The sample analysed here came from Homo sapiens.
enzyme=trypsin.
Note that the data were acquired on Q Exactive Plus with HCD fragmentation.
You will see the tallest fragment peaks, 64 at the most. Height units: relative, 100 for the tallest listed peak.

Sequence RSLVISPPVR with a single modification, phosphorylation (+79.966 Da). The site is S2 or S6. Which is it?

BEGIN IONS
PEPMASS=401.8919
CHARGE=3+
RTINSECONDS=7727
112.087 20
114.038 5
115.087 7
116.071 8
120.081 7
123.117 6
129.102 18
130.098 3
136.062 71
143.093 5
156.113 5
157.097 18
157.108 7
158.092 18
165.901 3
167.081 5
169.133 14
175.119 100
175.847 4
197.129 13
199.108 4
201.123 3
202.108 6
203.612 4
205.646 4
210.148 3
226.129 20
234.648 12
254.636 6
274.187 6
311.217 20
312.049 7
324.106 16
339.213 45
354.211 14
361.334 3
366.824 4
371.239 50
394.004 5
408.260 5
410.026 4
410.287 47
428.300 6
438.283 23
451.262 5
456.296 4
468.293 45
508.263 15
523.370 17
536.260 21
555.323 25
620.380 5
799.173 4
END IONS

Ion evidence (b(2) at 324.106, b(4) at 536.260 and y(5) at 555.323) fits S2, not S6. S2 carries the modification: RS(+79.97)LVISPPVR.

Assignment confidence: near certain
Annotation:
imm R-NH3	112.09
y(1)-H2O	157.11
y(1)-NH3	158.09
PV-CO internal	169.13
y(1)	175.12
PV internal	197.13
IS internal	201.12
b(2)-H3PO4	226.13
y(4)²⁺	234.65
y(2)	274.19
b(2)	324.11
b(3)-H3PO4	339.21
y(3)-NH3	354.21
y(3)	371.24
b(4)-H3PO4	438.28
y(4)-NH3	451.26
y(4)	468.29
a(4)	508.26
b(4)	536.26
y(5)	555.32